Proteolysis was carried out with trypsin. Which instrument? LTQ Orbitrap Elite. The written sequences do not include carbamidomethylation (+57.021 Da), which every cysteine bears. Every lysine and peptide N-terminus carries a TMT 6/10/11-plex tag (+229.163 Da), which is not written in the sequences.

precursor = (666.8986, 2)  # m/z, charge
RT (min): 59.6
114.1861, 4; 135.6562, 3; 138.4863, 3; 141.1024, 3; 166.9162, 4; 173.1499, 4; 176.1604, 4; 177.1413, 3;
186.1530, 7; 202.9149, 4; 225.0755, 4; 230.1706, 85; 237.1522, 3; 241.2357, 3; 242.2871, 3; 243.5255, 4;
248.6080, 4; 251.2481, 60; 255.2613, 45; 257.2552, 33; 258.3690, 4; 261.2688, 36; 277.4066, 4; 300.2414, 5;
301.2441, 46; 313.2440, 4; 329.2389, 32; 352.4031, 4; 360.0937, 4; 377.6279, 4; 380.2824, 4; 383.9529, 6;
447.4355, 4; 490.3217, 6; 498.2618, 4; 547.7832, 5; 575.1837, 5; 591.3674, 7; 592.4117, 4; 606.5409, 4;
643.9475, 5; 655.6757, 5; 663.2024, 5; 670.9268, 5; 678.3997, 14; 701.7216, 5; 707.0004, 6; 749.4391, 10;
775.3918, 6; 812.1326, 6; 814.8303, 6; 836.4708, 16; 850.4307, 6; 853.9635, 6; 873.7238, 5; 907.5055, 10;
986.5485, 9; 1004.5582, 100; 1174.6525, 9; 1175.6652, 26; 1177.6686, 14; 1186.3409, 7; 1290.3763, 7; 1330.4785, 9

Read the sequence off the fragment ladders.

At charge 2+, a precursor m/z of 666.8986 gives a neutral mass of 1331.783 Da.

y series from the C-terminal end, starting value H2O + H+ (19.018):
y2 490.3217: +471.3039 = a gap that fits K(+229.16) + N (order open)
y3 591.3674: +101.0457 = T
y4 678.3997: +87.0323 = S
y5 749.4391: +71.0394 = A
y6 836.4708: +87.0317 = S
y7 907.5055: +71.0347 = A
y8 1004.5582: +97.0527 = P
Delta (MH+ - last y): 328.23 = V with the terminal +229.16

Putting the steps together: VPASAST<gap 471.3039>. This is not a full sequence.

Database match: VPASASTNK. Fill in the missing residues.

471.3039: NK[TMT6plex], 471.301 by calculation
The whole peptide comes to 1331.781 Da, against 1331.783 measured.

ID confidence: confident, 99%
Peaks accounted for:
* 230.1706 = whole tag
* 301.2441 = a1
* 329.2389 = b1
* 490.3217 = y2
* 591.3674 = y3
* 678.3997 = y4
* 749.4391 = y5
* 836.4708 = y6
* 907.5055 = y7
* 986.5485 = y8-H2O
* 1004.5582 = y8